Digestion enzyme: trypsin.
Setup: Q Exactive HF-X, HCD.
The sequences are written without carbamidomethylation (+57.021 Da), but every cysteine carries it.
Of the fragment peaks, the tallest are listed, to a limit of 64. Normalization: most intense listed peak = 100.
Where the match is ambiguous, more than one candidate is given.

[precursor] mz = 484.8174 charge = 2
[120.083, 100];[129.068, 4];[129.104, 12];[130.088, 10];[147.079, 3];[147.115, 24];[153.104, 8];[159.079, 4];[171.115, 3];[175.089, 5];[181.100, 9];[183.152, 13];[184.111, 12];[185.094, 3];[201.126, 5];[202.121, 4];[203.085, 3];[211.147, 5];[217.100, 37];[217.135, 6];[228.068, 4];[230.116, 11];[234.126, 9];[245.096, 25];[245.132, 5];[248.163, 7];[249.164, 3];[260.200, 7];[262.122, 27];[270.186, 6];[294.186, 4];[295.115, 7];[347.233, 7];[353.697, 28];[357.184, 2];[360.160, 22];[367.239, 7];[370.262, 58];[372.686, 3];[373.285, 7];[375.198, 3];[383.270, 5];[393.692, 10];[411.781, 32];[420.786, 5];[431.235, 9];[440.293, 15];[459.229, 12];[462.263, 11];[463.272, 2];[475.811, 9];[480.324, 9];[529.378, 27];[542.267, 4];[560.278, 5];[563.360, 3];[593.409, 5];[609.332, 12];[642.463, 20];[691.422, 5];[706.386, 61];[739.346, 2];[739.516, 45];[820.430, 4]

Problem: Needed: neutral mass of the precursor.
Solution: By the relation M = (m/z − 1.00728) × 2, M is 967.620 Da.

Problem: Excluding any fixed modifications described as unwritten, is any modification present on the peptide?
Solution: None to report.

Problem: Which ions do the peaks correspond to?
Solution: 129.068 b2; 129.104 y1-H2O; 130.088 y1-NH3; 147.115 y1; 202.121 a3; 230.116 b3; 260.200 y2; 270.186 internal-IGV; 367.239 internal-PIGV; 370.262 y7²⁺; 373.285 y3; 383.270 internal-IGVL; 411.781 y8-H2O²⁺; 420.786 y8²⁺; 440.293 y9-H2O²⁺; 475.811 precursor-H2O²⁺; 480.324 internal-PIGVL; 529.378 y5; 593.409 internal-PIGVLI; 642.463 y6; 691.422 b8-H2O; 739.516 y7

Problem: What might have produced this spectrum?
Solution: AGTPIGVLIK
Posterior probability: 99%
Another precursor seems to contribute: FNPFDVTK (2+, m/z 484.25): 248.163 y2; 262.122 b2; 347.233 y3; 462.263 y4; 609.332 y5; 706.386 y6; 820.430 y7